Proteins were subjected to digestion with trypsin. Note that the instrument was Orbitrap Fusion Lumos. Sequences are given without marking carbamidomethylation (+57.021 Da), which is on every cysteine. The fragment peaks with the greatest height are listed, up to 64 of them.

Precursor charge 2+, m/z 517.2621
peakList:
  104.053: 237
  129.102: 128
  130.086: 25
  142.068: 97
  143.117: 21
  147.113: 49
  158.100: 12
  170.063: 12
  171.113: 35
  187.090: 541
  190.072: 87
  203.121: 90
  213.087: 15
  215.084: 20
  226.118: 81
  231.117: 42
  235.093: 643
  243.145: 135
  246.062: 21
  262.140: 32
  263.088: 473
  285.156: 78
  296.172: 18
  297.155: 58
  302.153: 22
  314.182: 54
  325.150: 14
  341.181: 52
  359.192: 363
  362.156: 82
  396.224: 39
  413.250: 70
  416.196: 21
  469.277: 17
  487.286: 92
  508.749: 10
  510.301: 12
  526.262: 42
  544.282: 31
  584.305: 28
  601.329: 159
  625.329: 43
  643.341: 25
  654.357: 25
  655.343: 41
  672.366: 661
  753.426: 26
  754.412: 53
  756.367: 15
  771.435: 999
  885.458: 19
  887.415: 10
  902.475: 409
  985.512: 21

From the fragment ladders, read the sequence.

With m/z 517.2621 and charge 2+, the precursor has a neutral mass of 1032.510 Da.

Beginning at water plus a proton (19.018), read the y ions from the C-terminus:
y1 147.113: +128.095 = K
y2 262.140: +115.027 = D
y3 359.192: +97.052 = P
y4 487.286: +128.094 = K
y5 601.329: +114.043 = N
y6 672.366: +71.037 = A
y7 771.435: +99.069 = V
y8 902.475: +131.040 = M
Spacing between the final y ion and MH+: 131.04 = M

b series read N-terminus first; origin at a proton (1.007):
b2 263.088: +262.081 = perhaps D + F, or D + M(+15.99), or M + M (order unknown)
b3 362.156: +99.068 = V
b(n) 887.415: +525.259 = a gap of unknown composition
What is left from the last b ion to MH+ less water: 128.09 = K

The peptide that matches is MMVANKPDK, with a calculated mass of 1032.510 Da.

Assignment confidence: near certain
Fragment ions: 771.44 is y7, 672.37 is y6, 235.09 is a2, 263.09 is b2, 902.48 is y8, 359.19 is y3, 104.05 is imm(M), 601.33 is y5, 243.15 is internal-NK, 129.10 is y1-H2O, 487.29 is y4, 203.12 is internal-MV-CO, 362.16 is b3, 285.16 is internal-VAN, 413.25 is internal-VANK, 314.18 is internal-ANK, 754.41 is y7-NH3, 341.18 is y3-H2O, 147.11 is y1, 231.12 is internal-MV, 655.34 is y6-NH3, 171.11 is internal-VA, 262.14 is y2, 584.31 is y5-NH3, 753.43 is y7-H2O, 130.09 is y1-NH3, 654.36 is y6-H2O, 302.15 is internal-MVA, 416.20 is internal-MVAN, 143.12 is internal-VA-CO, 469.28 is y4-H2O, 213.09 is internal-PD, 887.42 is b8, 508.75 is p-NH3^2